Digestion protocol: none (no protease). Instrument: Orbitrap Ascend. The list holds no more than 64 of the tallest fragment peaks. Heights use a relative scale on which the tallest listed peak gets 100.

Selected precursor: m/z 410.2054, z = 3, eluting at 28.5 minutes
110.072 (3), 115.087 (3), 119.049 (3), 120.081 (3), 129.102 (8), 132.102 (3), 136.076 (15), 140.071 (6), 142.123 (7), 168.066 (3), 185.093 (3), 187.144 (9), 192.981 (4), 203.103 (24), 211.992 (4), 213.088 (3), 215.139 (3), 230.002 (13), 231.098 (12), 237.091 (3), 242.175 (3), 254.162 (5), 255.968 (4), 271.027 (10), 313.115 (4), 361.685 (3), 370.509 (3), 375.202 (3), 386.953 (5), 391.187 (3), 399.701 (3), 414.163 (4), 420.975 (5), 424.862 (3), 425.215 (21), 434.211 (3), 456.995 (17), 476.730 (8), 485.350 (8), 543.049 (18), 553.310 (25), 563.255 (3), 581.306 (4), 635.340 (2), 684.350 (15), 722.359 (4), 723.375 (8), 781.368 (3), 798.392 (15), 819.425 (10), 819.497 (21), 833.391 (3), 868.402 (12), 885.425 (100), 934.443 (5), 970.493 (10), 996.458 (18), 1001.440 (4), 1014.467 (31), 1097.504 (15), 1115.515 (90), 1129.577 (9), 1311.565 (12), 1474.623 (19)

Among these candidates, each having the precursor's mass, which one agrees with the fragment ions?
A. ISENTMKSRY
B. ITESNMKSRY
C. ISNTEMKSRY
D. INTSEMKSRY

Choice B, ITESNMKSRY.

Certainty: 0.99
Fragment assignments: 136.076 = immonium Y | 187.144 = a2 | 203.103 = int(TE-28) | 213.088 = int(TE-18) | 215.139 = b2 | 231.098 = int(TE) | 391.187 = y6-17^2 | 399.701 = y6^2 | 425.215 = y3 | 434.211 = y7-18^2 | 553.310 = y4 | 684.350 = y5 | 781.368 = y6-17 | 798.392 = y6 | 868.402 = y7-17 | 885.425 = y7 | 996.458 = y8-18 | 1014.467 = y8 | 1097.504 = y9-18 | 1115.515 = y9